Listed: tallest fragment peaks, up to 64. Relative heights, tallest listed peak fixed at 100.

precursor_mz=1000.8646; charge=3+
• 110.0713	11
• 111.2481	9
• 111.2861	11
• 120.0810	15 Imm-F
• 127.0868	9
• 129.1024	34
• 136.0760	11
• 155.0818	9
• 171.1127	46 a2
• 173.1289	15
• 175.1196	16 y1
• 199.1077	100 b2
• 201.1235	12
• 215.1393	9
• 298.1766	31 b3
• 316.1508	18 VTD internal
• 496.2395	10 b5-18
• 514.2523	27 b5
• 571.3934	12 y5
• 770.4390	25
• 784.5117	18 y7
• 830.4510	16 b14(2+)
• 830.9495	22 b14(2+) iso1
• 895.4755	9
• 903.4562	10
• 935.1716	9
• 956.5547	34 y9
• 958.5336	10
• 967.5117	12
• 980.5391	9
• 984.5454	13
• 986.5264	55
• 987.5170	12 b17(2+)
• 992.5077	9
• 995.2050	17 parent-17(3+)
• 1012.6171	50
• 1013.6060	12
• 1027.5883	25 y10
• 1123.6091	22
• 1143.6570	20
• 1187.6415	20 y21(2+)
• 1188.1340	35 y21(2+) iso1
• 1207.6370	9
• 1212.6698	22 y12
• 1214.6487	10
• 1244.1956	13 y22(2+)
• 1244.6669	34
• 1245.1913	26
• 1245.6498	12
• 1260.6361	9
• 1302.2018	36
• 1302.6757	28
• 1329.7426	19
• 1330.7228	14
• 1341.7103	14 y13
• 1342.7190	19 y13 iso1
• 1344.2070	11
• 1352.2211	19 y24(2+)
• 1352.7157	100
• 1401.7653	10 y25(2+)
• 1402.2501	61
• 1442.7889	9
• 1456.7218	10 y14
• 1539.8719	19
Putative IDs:
1) [Delta:H(2)C(2)]-TAVTDIEMFRKLLDEGQAGDNVGLLLR, probability 0.35
Precursor neutral mass: 2999.572 Da

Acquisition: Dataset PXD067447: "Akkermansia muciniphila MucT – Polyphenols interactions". The sample originates from Akkermansia muciniphila ATCC BAA-835. Sample conditions: strain: MucT (ATCC BAA-835); material: cells; medium: basal medium; treatment: vehicle control; time: 21 h. Enzymatic digestion was performed using trypsin. Which instrument and fragmentation? Orbitrap Exploris 480 and HCD.